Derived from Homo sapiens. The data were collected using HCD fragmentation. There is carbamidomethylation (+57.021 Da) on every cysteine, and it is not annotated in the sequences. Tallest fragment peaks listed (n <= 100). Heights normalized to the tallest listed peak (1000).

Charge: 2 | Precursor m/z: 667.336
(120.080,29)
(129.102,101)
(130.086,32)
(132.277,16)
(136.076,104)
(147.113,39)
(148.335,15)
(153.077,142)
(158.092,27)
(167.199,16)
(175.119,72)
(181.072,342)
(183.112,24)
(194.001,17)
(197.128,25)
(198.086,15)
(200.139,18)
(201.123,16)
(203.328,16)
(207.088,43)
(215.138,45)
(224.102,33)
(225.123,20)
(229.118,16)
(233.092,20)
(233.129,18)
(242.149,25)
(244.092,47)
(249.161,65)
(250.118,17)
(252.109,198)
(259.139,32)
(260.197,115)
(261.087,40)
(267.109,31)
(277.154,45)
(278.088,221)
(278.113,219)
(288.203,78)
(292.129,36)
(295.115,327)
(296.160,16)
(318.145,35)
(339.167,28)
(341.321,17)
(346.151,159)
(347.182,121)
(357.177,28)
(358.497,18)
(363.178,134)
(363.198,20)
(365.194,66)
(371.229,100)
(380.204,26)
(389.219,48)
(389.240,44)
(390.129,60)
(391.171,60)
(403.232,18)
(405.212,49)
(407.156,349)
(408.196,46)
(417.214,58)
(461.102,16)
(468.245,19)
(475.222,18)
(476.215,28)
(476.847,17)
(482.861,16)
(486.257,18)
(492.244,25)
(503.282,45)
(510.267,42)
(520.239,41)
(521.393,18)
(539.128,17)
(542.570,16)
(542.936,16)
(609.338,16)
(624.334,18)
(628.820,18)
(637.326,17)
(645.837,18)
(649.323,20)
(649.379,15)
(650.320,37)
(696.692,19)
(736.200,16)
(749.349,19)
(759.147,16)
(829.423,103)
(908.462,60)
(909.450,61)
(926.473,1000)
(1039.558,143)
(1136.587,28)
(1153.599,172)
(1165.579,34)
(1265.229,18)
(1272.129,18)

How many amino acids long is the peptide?
The peptide is 11 residues long.

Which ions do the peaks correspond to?
175.119 is y(1) +R | 363.198 is y(3) +ST | 510.267 is y(4) +F | 609.338 is y(5) +V | 829.423 is y(7) +YG | 926.473 is y(8) +P | 1039.558 is y(9) +L | 1153.599 is y(10) +N | 181.072 is b(1) +(+43.01)-H | 295.115 is b(2) +N | 408.196 is b(3) +L | 158.092 is y(1)-NH3 | 259.139 is y(2)-NH3 | 908.462 is y(8)-H2O | 909.450 is y(8)-NH3 | 278.088 is b(2)-NH3 | 391.171 is b(3)-NH3 | 153.077 is a(1) | 380.204 is a(3) | 318.145 is int. PYG | 417.214 is int. PYGV | 120.080 is F immonium | 136.076 is Y immonium

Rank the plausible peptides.
(+43.01)-HNLPYGVFSTR
Match probability: 99%
Competing matches: none close

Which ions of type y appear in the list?
y1, y3, y4, y5, y7, y8, y9 and y10.

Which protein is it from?
Fumarylacetoacetase (FAH, P16930), residues 15 to 25.

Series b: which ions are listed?
b1, b2 and b3.